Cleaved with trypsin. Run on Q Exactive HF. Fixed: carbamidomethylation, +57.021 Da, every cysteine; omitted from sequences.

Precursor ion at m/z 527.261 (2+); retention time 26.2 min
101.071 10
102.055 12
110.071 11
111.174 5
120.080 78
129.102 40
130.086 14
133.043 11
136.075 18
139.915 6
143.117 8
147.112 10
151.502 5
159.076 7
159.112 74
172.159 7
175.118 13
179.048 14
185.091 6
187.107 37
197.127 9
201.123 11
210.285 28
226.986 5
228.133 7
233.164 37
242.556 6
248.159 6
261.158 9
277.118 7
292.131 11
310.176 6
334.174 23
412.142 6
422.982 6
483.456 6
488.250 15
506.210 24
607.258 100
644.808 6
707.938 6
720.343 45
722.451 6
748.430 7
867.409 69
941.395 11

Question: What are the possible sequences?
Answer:
* SVFITGCNR 99%

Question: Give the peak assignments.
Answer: y5 (607.258) | imm. F (120.080) | a2 (159.112) | y7 (867.409) | y6 (720.343) | b2 (187.107) | int FI-CO (233.164) | y4 (506.210) | b3 (334.174) | y1 (175.118) | imm. C(cam) (133.043) | int FI (261.158) | int TG (159.076)

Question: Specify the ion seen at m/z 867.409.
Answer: The peak at m/z 867.409 comes from y7, that is, the last 7 residues (FITGCNR), charge 1+.

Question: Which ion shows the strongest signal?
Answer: m/z: 607.258 | Ion: y5 | Description: the last 5 residues (TGCNR), charge 1+

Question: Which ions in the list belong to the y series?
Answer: y1, y4, y5, y6 and y7.